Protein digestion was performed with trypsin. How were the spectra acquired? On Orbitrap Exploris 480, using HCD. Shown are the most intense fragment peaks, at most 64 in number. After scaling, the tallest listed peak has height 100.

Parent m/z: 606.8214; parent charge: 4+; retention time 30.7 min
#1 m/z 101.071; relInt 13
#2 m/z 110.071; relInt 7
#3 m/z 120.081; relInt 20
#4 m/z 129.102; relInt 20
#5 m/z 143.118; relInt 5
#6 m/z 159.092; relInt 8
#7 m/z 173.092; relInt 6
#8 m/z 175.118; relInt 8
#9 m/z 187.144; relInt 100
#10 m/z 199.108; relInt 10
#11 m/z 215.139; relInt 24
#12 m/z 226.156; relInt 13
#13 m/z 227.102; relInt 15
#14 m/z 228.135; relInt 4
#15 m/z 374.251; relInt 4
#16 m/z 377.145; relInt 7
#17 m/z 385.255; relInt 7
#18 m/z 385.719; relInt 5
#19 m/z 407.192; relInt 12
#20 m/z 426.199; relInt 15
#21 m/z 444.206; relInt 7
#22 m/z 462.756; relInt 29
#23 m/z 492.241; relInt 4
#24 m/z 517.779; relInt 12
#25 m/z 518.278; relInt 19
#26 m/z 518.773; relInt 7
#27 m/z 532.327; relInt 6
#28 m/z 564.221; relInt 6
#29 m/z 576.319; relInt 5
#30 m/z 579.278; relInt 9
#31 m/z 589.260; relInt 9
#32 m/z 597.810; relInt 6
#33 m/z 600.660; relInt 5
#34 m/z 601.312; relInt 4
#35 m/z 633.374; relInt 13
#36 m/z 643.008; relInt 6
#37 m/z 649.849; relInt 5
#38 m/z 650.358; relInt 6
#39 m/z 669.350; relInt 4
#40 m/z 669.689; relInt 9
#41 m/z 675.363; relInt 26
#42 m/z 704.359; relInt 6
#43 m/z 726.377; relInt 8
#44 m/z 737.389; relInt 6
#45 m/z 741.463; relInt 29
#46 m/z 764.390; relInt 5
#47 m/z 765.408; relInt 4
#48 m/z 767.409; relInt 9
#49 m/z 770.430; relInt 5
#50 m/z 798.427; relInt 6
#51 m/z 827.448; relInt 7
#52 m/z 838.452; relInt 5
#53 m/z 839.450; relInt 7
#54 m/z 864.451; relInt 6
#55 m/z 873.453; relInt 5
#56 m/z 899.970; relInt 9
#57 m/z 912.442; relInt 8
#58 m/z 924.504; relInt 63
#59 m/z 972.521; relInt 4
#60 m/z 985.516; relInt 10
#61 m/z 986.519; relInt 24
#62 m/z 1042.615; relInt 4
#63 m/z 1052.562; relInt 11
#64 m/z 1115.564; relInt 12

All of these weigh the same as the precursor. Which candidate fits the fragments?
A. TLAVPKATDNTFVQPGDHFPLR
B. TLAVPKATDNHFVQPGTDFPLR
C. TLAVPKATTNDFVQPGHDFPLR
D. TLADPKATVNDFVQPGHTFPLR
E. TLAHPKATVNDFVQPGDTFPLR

Pick D, TLADPKATVNDFVQPGHTFPLR. Count of matched b and y ions: 6 for A, 6 for B, 5 for C, 20 for D and 6 for E.

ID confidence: 99%
Ion assignments:
mz,ion
187.144,a2+
924.504,y8+
462.756,y8++
675.363,y18+++
215.139,b2+
120.081,immonium F
518.278,y9-NH3++
101.071,immonium Q
226.156,int PK
633.374,y5+
517.779,y9-H2O++
1052.562,y9+
899.970,y16++
175.118,y1+
827.448,y7+
385.255,y3+
110.071,immonium H
377.145,int NDF
737.389,y20+++
532.327,y4+
798.427,b8+
864.451,y15++
643.008,y17+++
173.092,int AT
385.719,y6++
764.390,y13++
649.849,y11++
770.430,y6+
576.319,y10++
228.135,int VQ